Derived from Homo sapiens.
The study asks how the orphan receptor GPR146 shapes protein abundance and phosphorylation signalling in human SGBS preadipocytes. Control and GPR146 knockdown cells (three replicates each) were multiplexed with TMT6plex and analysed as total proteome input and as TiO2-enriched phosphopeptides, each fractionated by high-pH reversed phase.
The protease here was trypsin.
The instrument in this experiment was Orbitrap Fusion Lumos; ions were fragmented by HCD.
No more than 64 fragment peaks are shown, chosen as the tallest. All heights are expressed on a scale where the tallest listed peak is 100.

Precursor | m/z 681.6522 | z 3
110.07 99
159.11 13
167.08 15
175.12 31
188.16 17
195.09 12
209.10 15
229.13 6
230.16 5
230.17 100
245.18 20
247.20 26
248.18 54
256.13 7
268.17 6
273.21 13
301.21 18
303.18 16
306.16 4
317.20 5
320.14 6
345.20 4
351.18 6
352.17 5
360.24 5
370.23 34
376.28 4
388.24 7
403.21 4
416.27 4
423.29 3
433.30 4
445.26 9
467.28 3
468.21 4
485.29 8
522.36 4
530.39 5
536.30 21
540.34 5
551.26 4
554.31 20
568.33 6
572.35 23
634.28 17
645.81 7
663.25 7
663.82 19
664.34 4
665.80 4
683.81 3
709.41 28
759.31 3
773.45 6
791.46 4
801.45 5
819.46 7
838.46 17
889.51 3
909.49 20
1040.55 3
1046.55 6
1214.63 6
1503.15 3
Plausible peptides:
1) [+229.1629]-AS[+79.9663]PS[+79.9663]PPAHAEHGGVLAR 0.99
Modified residues: a TMT 6/10/11-plex tag on the N-terminus, phosphorylation on S2 and phosphorylation on S4 | Explained intensity: 52% | Measured neutral mass: 2041.935 Da
Fragment ions: imm H at 110.07, y_1 at 175.12, y_2-NH3 at 229.13, tag ion at 230.17, a_1 at 273.21, b_1 at 301.21, internal PAH at 306.16, internal HGGV at 351.18, b_2-H3PO4 at 370.23, internal PPAH at 403.21, b_3-H3PO4 at 467.28, b_2 at 468.21, y_6 at 572.35, b_4-H3PO4 at 634.28, y_7 at 709.41, y_8 at 838.46, y_9 at 909.49, y_10 at 1046.55, y_12 at 1214.63